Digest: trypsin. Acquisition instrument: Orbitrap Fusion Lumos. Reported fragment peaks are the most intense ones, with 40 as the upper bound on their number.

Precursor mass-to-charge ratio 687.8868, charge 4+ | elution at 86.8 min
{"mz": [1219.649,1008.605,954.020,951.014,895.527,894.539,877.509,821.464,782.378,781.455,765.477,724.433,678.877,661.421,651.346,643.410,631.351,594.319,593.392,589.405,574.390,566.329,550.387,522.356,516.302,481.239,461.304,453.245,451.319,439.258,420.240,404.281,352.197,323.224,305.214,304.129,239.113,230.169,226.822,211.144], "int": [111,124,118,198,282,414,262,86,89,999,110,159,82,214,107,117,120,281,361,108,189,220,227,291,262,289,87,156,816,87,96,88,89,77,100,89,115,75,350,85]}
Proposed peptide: (+304.21)-VGLSFSLPIYQGGM(+15.99)VNSQVK(+304.21)
ID confidence: strong, 90%
Molecular formula: C112[13C]14H204N26[15N]4O35S
Mass error: +0.1 ppm
Bonds covered: 9 of 19
What each peak is:
- intact tag, 305.214
- b1, 404.281
- y1, 451.319
- b2, 461.304
- y2, 550.387
- b3, 574.390
- b4-H2O, 643.410
- b4, 661.421
- y4, 765.477
- b6-H2O, 877.509
- b6, 895.527
- b7, 1008.605